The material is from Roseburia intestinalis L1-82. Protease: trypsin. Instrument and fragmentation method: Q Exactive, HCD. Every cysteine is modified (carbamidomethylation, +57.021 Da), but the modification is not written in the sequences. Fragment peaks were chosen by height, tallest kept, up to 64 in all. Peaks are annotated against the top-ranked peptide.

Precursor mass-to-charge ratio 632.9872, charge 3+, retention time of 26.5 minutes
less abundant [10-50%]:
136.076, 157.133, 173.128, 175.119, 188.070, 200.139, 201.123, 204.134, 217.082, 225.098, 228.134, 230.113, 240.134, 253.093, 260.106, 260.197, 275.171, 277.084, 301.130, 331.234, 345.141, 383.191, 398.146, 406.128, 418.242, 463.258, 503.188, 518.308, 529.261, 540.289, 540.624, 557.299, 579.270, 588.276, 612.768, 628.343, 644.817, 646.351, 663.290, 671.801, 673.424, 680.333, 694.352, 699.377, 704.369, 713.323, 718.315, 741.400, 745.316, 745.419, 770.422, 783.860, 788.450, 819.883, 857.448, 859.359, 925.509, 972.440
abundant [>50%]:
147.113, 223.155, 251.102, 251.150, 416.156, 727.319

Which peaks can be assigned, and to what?
y1 +K = 147.113; y2 +I = 260.197; y3 +A = 331.234; y6 +TQI = 673.424; y7 +D = 788.450; y8 +H = 925.509; y8^2+ = 463.258; y13^2+ = 741.400; y14^3+ +H = 540.289; b3 +DYH = 416.156; b4 +S = 503.188; b6 +EL = 745.316; b7 +N = 859.359; b8 +L = 972.440; b10^2+ +HD = 612.768; b11^2+ +T = 663.290; b12^2+ +Q = 727.319; b13^2+ +I = 783.860; b3-18 = 398.146; b12-18^2+ = 718.315; a2 = 251.102; int. LN-28 = 200.139; int. SE = 217.082; int. LH-28 = 223.155; int. HS = 225.098; int. LN = 228.134; int. TQ = 230.113; int. LH = 251.150; int. HD = 253.093; int. YH = 301.130; int. DTQ = 345.141; immonium Y = 136.076; y14^3+ isotope = 540.624

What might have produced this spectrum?
DYHSELNLHDTQIAIK
Probability correct: 99%
Probably co-isolated: M[+15.9949]EELVLDSGVR/2 at m/z 632.32, with y1 = 175.119; b2 = 277.084; b3 = 406.128; y4 = 418.242; y6 = 646.351; y7 = 745.419